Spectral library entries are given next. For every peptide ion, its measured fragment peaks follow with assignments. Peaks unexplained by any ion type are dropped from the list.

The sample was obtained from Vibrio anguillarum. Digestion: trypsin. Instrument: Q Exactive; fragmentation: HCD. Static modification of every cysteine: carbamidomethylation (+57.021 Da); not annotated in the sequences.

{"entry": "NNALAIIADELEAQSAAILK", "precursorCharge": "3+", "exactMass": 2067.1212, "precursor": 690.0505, "msms": [[147.113,45,"y1"],[157.134,21,"int. AL-CO"],[185.129,33,"int. AL"],[187.071,19,"int. AD"],[200.103,14,"int. AQ"],[212.067,27,"b2-NH3"],[215.140,15,"int. EL-CO"],[229.093,76,"b2"],[230.114,24,"int. SAA"],[243.134,33,"int. EL"],[245.077,33,"int. DE"],[256.166,20,"int. ALA"],[260.197,46,"y2"],[283.104,21,"b3-NH3"],[298.212,19,"int. LAI"],[299.172,11,"int. NAL"],[300.130,100,"b3"],[300.155,18,"int. IAD"],[316.114,19,"int. ADE"],[343.198,20,"int. SAAI"],[369.249,10,"int. ALAI"],[370.210,11,"int. NALA"],[373.282,20,"y3"],[396.188,13,"b4-NH3"],[413.215,26,"b4"],[429.198,13,"int. IADE"],[444.319,22,"y4"],[467.226,25,"b5-NH3"],[484.252,46,"b5"],[515.355,17,"y5"],[580.310,30,"b6-NH3"],[597.335,31,"b6"],[602.388,35,"y6"],[693.395,14,"b7-NH3"],[710.418,11,"b7"],[713.421,12,"y7-NH3"],[730.447,22,"y7"],[801.483,48,"y8"],[930.526,37,"y9"],[1043.612,9,"y10"]]}
Conf.: secure, 99%

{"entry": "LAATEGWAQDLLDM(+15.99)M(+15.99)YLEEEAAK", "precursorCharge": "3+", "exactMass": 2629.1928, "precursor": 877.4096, "msms": [[185.129,100,"b2"],[187.072,12,"int. EG"],[199.180,13,"int. LL-CO"],[200.103,26,"int. AQ"],[201.087,11,"int. EA"],[201.124,50,"y2-NH3"],[203.103,11,"int. TE-CO"],[213.087,51,"int. TE-H2O"],[215.139,24,"int. LE-CO"],[218.150,48,"y2"],[227.175,20,"int. LL"],[229.118,65,"int. DL"],[231.098,41,"int. TE"],[241.082,28,"int. EE-H2O"],[243.134,34,"int. LE"],[244.093,33,"int. QD"],[256.166,39,"b3"],[259.093,22,"int. EE"],[263.070,38,"int. DM(+15.99)"],[289.187,62,"y3"],[315.130,41,"int. AQD"],[339.203,24,"b4-H2O"],[342.202,24,"int. DLL"],[357.176,24,"int. QDL"],[357.214,20,"b4"],[388.135,12,"int. EEE"],[400.220,22,"y4-H2O"],[418.230,45,"y4"],[428.214,11,"int. AQDL"],[486.257,12,"b5"],[501.216,10,"int. LEEE"],[525.268,22,"b6-H2O"],[547.274,61,"y5"],[676.313,88,"y6"],[701.360,19,"a7"],[711.348,21,"b7-H2O"],[729.359,20,"b7"],[789.399,72,"y7"],[952.462,83,"y8"],[1043.483,26,"b10"],[1099.501,11,"y9"]]}
Conf.: secure, 99%